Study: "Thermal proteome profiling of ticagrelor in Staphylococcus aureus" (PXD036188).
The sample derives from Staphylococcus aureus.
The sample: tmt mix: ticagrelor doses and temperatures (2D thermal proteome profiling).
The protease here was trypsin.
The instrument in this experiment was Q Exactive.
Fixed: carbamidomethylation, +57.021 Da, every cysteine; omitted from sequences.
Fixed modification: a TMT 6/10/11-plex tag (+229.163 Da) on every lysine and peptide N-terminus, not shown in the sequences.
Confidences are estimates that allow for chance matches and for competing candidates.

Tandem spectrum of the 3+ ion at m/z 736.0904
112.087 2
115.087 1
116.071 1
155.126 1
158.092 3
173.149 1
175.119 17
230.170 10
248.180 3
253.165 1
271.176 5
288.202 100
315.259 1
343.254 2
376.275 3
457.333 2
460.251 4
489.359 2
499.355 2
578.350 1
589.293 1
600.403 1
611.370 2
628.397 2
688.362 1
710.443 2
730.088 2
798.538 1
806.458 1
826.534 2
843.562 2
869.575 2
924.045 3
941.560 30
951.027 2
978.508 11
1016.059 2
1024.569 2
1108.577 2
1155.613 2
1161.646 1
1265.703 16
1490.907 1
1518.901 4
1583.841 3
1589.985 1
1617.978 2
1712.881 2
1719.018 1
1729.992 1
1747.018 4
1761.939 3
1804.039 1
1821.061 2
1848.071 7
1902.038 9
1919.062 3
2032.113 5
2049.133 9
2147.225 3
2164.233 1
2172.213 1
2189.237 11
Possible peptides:
- IREVVDGYKVEGDLR [confident]
Modifications: only the fixed ones; Calculated monoisotopic mass: 2205.2523 Da; Mass error: -1.3 ppm; Intensity explained: 73%; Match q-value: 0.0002; Source protein: Small ribosomal subunit protein uS13 (rpsM, P66387); Protein positions: 56-70; Protein's organism: Staphylococcus aureus
Assignments: {"112.087": "Imm-R-NH3", "158.092": "y1-NH3", "175.119": "y1", "230.170": "tag ion", "271.176": "y2-NH3", "288.202": "y2", "315.259": "a1", "343.254": "b1", "457.333": "internal KV", "460.251": "y4", "499.355": "b2", "578.350": "internal GYK", "589.293": "y5", "600.403": "a3", "611.370": "b3-NH3", "628.397": "b3", "688.362": "y6", "710.443": "b4-NH3", "730.088": "precursor-H2O^3", "798.538": "a5", "826.534": "b5", "941.560": "b6", "951.027": "b13-H2O^2", "1161.646": "b8", "1265.703": "y9", "1490.907": "a9", "1518.901": "b9", "1589.985": "a10", "1617.978": "b10", "1719.018": "a11", "1729.992": "b11-NH3", "1747.018": "b11", "1804.039": "b12", "1902.038": "b13-NH3", "1919.062": "b13"}